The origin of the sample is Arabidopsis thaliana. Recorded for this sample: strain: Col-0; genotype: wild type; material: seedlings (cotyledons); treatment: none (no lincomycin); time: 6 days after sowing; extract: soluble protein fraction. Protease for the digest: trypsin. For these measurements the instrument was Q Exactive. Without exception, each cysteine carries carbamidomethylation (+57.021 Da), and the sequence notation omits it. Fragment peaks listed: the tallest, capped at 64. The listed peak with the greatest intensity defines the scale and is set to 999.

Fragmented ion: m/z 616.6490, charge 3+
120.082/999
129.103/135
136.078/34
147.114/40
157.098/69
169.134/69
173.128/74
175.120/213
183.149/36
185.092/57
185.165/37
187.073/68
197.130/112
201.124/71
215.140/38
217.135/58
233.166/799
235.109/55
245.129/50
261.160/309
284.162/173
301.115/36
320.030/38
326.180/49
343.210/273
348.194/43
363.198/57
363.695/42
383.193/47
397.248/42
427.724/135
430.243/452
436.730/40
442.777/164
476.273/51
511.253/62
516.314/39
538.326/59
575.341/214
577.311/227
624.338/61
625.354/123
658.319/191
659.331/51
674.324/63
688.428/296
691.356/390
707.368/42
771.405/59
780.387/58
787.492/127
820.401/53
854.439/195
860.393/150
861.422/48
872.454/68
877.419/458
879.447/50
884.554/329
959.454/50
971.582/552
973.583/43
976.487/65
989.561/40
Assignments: {"y1": 175.120, "y3": 343.210, "y4": 430.243, "y5": 577.311, "y6": 691.356, "y7": 820.401, "y8": 877.419, "y9": 976.487, "b2": 245.129, "b6": 658.319, "b7": 771.405, "b8": 872.454, "y3-NH3": 326.180, "y6-NH3": 674.324, "y8-NH3": 860.393, "y9-NH3": 959.454, "b8-H2O": 854.439, "a2": 217.135, "int(VG-CO)": 129.103, "int(VG)": 157.098, "int(TV-CO)": 173.128, "int(SP)": 185.092, "int(GE)": 187.073, "int(IT-H2O)": 197.130, "int(TV)": 201.124, "int(IT)": 215.140, "int(FS)": 235.109, "int(GEN)": 301.115, "int(PGID)": 383.193, "int(PGIDQ)": 511.253, "int(PGIDQI)": 624.338, "imm. F": 120.082}
Candidates:
1) FPGIDQITVGENFSPAR, probability 99%
Precursor mass error: +2.1 ppm | Intensity explained: 54% | Bonds covered: 11 of 16 | Neutral mass: 1846.925 Da